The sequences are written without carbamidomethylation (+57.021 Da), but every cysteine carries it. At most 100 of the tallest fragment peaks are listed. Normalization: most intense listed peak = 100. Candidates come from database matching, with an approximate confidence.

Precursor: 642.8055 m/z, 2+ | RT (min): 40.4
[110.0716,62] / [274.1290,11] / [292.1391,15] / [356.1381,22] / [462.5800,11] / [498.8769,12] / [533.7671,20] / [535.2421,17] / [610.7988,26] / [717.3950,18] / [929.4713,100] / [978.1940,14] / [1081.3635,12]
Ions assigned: 717.3950 (y7) | 929.4713 (y9 +PD) | 533.7671 (y10^2 +H) | 356.1381 (b3 +M(ox)AH) | 292.1391 (b3-CH4SO) | 110.0716 (imm(H))
Hits:
1. M(ox)AHPDGELATAR: probable, 90%
Modifications: oxidation on M1; Precursor mass error: +2.8 ppm; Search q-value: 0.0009; Order taken from the database: M1-A2, P4-D5, G6-R12

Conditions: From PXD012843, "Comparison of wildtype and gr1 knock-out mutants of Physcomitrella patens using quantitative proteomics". Taxon: Physcomitrium patens. The sample: material: protonema; treatment: high light; time: 1 h; mixed genotypes: wild type background (plastid roGFP2 sensor line) and gr1 knockout. Peptides were generated by digestion with trypsin. The fragmentation method was HCD, and the measurements were made on Q Exactive.